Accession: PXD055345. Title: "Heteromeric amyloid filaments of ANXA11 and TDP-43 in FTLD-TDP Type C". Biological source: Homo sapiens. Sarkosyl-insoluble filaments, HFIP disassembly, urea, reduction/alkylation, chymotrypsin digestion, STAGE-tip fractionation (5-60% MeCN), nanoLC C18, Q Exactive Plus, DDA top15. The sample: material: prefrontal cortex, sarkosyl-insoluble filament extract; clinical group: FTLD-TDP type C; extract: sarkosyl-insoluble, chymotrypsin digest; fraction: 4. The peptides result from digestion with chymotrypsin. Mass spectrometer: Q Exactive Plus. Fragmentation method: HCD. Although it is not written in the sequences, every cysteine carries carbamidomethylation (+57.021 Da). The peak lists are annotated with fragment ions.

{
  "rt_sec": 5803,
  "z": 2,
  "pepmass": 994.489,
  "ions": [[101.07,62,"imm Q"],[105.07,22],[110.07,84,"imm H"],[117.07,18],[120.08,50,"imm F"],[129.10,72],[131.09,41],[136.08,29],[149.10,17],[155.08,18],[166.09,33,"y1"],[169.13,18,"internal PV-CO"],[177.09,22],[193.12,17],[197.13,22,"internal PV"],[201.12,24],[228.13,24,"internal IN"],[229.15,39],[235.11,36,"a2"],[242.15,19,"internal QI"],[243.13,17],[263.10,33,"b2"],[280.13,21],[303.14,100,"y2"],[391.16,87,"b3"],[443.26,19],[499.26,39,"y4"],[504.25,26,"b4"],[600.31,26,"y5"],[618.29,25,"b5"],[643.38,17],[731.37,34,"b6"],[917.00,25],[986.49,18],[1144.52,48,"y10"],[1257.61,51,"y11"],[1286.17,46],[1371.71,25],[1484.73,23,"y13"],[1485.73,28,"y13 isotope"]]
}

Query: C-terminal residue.
Phenylalanine, written F.

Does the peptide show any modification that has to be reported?
No, nothing to report.

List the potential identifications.
- DFQINILGEKDDTPVHF (99%)

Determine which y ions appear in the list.
y1, y2, y4, y5, y10, y11 and y13.

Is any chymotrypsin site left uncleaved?
2, on the C-terminal side of F2 and L7.

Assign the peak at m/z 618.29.
m/z 618.29 is due to b5, that is, the first 5 residues (DFQIN), charge 1+.

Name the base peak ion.
m/z 303.14 = y2; the last 2 residues (HF), charge 1+.